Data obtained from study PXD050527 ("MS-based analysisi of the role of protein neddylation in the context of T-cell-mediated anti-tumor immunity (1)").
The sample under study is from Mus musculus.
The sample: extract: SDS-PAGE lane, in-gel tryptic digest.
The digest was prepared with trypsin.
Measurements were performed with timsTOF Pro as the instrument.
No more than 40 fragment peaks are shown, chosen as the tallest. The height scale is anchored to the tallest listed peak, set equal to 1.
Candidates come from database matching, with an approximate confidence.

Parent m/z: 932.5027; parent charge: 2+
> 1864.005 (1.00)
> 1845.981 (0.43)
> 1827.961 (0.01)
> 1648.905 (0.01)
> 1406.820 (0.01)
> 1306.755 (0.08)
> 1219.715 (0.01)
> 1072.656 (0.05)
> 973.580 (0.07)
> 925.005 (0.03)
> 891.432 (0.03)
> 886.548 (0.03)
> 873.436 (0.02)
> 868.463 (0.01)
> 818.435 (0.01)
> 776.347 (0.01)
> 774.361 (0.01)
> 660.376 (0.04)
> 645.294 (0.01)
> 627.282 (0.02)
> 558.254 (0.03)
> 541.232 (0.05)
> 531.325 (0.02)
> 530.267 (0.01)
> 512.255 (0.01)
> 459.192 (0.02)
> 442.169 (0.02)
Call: QSDQVSFVSLIEDLKR
Estimated probability: 99%
Competing matches: -
Modified residues: none
Molecular formula: C81H134N22O28
Monoisotopic mass: 1862.9738 Da
Matched intensity: 75%
Organism: Mus musculus
Stretches of unproven order: D3-Q4, D13-R16
Ions assigned:
mz,ion
1864.01,p
1306.76,y11
973.58,y8
1072.66,y9
541.23,b5-NH3
660.38,y5
558.25,b5
891.43,b8
886.55,y7
459.19,b4
873.44,b8-H2O
442.17,b4-NH3
627.28,b6-H2O
531.33,y4
645.29,b6
774.36,b7-H2O
868.46,y15++
530.27,a5
1219.72,y10
1648.91,y14